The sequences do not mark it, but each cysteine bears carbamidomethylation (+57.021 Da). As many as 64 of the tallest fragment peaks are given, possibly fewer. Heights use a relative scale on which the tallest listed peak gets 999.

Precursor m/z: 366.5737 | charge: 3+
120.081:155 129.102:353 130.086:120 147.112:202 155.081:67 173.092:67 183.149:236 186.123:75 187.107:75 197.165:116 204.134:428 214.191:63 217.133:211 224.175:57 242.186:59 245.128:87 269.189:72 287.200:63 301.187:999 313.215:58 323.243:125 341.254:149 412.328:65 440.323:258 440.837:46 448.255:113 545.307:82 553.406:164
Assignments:
  147.11 y1 +K
  204.13 y2 +G
  301.19 y3 +P
  448.26 y4 +F
  545.31 y5 +P
  242.19 b2 +KL
  341.25 b3 +V
  440.32 b4 +V
  553.41 b5 +L
  129.10 y1-18
  130.09 y1-17
  186.12 y2-18
  187.11 y2-17
  224.18 b2-18
  323.24 b3-18
  214.19 a2
  412.33 a4
  155.08 internal-PG
  217.13 internal-PF-28
  245.13 internal-PF
  120.08 imm(F)
Hits:
- KLVVLPFPGK [0.99]
PTMs: none | Chemical formula: C55H92N12O11 | Bonds covered: 8 of 9 | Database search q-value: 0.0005 | Species: Rattus norvegicus | Precursor neutral mass: 1096.699 Da

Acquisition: The sample was sourced from Rattus norvegicus. The study defines the protein composition of scent marks deposited by female rats and compares it with voided urine and clitoral gland extracts to identify the tissue origin of scent proteins. Samples come from Brown Norway and Wistar Han laboratory females and from wild-caught females, and were analysed by label-free quantitative proteomics. Experimental condition: method: nanoLC-MS/MS, data-dependent acquisition, label-free. Enzyme used for proteolysis: trypsin.